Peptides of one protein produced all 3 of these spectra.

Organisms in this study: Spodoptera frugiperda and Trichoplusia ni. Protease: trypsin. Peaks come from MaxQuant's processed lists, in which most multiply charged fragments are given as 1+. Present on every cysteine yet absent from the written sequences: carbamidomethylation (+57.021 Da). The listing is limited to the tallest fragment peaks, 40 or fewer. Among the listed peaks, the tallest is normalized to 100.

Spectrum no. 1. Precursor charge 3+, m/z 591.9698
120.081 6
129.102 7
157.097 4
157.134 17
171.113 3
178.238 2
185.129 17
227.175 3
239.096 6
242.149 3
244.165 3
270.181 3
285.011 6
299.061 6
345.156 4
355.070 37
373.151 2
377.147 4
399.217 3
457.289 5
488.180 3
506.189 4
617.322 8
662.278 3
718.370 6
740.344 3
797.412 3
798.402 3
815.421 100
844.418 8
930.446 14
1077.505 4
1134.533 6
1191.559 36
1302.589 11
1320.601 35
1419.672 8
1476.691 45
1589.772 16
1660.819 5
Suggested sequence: LAIGVEGGFDPTCGRPK
Probability: 0.99
Competing matches: -
Fragment annotation:
Imm-F: 120.081
y1-H2O+: 129.102
int. GV: 157.097
a2+: 157.134
int. IG: 171.113
b2+: 185.129
int. AIG: 242.149
y2+: 244.165
int. IGV: 270.181
int. GGFD: 377.147
y4+: 457.289
y5+: 617.322
y6+: 718.370
y7-H2O+: 797.412
y7-NH3+: 798.402
y7+: 815.421
y8+: 930.446
y9+: 1077.505
y10+: 1134.533
y11+: 1191.559
y12-H2O+: 1302.589
y12+: 1320.601
y13+: 1419.672
y14+: 1476.691
y15+: 1589.772
y16+: 1660.819

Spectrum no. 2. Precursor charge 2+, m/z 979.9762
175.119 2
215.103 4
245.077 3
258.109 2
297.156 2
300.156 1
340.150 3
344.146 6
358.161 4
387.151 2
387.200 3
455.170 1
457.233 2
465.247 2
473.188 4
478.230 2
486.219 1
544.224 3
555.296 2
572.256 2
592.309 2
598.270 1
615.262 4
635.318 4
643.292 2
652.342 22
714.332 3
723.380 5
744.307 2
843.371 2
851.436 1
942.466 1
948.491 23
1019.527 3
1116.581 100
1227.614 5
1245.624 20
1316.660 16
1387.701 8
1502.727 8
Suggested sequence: VDELDAAEPAPGAAPPAPDR
Probability: 0.99
Competing matches: -
Fragment annotation:
y1+: 175.119
b2+: 215.103
int. DE: 245.077
int. DAA: 258.109
int. APGA: 297.156
int. LDA: 300.156
int. DEL-H2O: 340.150
b3+: 344.146
int. DEL: 358.161
int. DAAE: 387.151
y3+: 387.200
b4+: 457.233
int. PAPGAA: 465.247
int. DELD: 473.188
int. PPAPD: 478.230
b5+: 572.256
y6-NH3+: 635.318
b6+: 643.292
y6+: 652.342
b7+: 714.332
y7+: 723.380
b8+: 843.371
y9+: 851.436
y10+: 948.491
y11+: 1019.527
y12+: 1116.581
y13-H2O+: 1227.614
y13+: 1245.624
y14+: 1316.660
y15+: 1387.701
y16+: 1502.727

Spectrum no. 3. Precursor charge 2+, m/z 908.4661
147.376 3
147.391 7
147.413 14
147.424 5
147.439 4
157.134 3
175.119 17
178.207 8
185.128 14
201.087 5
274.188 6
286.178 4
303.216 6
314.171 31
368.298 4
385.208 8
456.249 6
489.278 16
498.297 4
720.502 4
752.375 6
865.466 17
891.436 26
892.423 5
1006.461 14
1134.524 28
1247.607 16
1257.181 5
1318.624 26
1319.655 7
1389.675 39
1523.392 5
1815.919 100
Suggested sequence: IAEIAALQDTWDGEKR
Probability: 0.99
Competing matches: -
Fragment annotation:
a2+: 157.134
y1+: 175.119
b2+: 185.128
int. AE: 201.087
a3+: 286.178
y2+: 303.216
b3+: 314.171
int. AEIA: 385.208
y4+: 489.278
b5+: 498.297
y7+: 891.436
y8+: 1006.461
y9+: 1134.524
y10+: 1247.607
y11+: 1318.624
y12+: 1389.675
precursor+: 1815.919

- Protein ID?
  Ubiquitin carboxyl-terminal hydrolase (LOC113501723, A0A7E5WEZ2, Trichoplusia ni).

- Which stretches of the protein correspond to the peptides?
  LAIGVEGGFDPTCGRPK (95-111), IAEIAALQDTWDGEKR (156-171), VDELDAAEPAPGAAPPAPDR (722-741).

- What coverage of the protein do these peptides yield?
  Coverage 7% (53/807 residues).